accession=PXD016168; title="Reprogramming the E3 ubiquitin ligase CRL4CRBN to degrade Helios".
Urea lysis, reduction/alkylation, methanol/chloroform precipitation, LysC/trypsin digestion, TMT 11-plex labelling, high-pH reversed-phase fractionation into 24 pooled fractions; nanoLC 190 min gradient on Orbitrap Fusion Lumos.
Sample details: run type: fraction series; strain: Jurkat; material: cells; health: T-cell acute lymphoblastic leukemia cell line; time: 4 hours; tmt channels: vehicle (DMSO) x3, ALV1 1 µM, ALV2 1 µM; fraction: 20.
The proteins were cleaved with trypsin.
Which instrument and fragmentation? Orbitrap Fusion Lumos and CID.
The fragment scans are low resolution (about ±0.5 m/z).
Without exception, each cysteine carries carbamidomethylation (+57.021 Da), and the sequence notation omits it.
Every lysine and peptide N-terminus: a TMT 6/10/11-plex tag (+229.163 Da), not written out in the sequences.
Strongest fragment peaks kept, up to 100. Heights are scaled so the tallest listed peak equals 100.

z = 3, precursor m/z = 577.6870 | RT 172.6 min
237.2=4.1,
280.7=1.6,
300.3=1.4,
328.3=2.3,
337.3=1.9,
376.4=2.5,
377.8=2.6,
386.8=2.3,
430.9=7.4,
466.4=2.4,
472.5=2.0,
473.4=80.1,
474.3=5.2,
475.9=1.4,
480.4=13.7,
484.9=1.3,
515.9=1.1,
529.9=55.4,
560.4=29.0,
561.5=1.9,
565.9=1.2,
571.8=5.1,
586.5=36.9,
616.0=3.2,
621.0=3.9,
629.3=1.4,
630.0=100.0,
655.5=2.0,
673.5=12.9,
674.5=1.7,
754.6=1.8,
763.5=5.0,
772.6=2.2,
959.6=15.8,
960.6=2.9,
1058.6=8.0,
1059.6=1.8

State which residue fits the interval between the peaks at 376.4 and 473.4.
Taking the difference yields 97.0, in agreement with proline (P), residue mass 97.1.

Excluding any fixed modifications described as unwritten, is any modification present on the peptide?
No, none to report.

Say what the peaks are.
y(1): 376.4
y(2): 473.4
y(2) 2+: 237.2
y(3): 560.4
y(4): 673.5
y(5): 772.6
y(5) 2+: 386.8
b(5): 763.5
b(6) 2+: 430.9
b(7): 959.6
b(7) 2+: 480.4
b(8): 1058.6
b(8) 2+: 529.9
b(9) 2+: 586.5
b(10) 2+: 630.0
b(10)-H2O 2+: 621.0
p-H2O 3+: 571.8
y(2) 13C: 474.3
y(3) 13C: 561.5
y(4) 13C: 674.5
b(7) 13C: 960.6
b(8) 13C: 1059.6

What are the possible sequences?
GFITDPVVLSPK 99%